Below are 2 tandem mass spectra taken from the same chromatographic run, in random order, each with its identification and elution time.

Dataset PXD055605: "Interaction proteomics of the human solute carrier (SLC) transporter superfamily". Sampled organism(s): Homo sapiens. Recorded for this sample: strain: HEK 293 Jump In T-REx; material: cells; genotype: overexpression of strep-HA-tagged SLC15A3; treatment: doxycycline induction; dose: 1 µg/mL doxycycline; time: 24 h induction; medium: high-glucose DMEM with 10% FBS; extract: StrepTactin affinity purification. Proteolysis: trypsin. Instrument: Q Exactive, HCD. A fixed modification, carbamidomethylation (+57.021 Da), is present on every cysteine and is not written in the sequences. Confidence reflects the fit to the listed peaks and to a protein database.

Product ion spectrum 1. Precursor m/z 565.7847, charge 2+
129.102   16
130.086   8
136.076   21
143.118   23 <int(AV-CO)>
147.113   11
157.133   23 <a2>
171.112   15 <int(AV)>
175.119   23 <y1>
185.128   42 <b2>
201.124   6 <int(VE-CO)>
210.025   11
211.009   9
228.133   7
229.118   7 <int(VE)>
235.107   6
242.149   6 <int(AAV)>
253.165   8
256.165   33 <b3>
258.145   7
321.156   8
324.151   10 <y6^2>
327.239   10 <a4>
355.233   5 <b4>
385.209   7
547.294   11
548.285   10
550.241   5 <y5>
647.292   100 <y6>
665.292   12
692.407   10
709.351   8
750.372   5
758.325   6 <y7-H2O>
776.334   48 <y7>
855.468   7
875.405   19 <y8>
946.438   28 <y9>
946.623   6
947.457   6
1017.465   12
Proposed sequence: LAAVEPACGSR
Chance of being right: 99%
Elution time: 36.8 minutes

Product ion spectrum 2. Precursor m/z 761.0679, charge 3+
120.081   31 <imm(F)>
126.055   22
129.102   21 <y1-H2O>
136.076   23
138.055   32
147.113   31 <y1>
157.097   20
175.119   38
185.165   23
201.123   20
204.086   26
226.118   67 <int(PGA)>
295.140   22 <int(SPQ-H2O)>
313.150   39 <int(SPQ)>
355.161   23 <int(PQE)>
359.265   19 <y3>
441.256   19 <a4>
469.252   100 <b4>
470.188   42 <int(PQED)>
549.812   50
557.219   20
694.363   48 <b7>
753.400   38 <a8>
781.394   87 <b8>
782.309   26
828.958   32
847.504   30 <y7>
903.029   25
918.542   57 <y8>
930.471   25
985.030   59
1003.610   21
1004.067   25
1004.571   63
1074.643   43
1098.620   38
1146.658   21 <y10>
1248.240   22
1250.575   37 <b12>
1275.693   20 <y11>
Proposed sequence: RSPQPGASPQEDIANFQVLVK
Chance of being right: 99%
Elution time: 98.7 minutes